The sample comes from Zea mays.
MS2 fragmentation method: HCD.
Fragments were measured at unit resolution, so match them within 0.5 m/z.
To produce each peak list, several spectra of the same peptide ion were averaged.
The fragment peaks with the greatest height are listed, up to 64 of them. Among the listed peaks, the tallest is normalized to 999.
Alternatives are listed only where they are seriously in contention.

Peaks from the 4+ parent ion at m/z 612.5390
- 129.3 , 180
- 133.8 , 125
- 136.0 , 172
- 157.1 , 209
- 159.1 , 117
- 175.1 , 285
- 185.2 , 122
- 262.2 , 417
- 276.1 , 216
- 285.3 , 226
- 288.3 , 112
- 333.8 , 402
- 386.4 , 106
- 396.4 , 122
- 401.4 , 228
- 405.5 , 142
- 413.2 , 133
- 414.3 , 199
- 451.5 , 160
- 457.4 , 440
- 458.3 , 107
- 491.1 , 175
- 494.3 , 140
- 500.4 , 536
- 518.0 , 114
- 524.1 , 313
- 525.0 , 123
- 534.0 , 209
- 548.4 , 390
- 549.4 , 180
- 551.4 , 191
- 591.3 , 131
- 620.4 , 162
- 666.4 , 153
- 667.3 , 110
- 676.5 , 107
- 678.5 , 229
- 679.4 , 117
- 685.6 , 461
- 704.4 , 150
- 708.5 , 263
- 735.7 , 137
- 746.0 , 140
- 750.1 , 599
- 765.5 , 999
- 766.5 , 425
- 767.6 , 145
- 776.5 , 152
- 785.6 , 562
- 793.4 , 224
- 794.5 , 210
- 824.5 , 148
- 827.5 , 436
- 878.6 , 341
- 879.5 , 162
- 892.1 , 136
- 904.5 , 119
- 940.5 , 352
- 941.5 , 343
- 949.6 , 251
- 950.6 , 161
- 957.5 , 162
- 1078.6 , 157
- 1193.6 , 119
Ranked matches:
- RVGTHN(+0.98)GSFHC(+57.02)DEALGC(+57.02)FLIR - very high
Theoretical neutral mass: 2446.1270 Da; Matched intensity: 63%; Bonds covered: 14 of 20; Residues whose order the peaks leave open: R1-T4, G7-F9, H10-C11
Peak assignments:
ion	m/z
y1	175.1
y2	288.3
y3	401.4
y4	548.4
y5	708.5
y6	765.5
y7	878.6
y8	949.6
y9	1078.6
y10	1193.6
y12(2+)	746.0
b4	414.3
b5	551.4
b5(2+)	276.1
b6	666.4
b6(2+)	333.8
b9	957.5
b12(2+)	685.6
b12(3+)	457.4
b13(2+)	750.1
b13(3+)	500.4
b14(2+)	785.6
b14(3+)	524.1
b4-H2O	396.4
b8-NH3	793.4
b12-H2O(2+)	676.5
b14-H2O(2+)	776.5
a3	285.3
a4	386.4
b3(2+) or y1-H2O	157.1
y4 M+1	549.4
y6 M+1	766.5
y7 M+1	879.5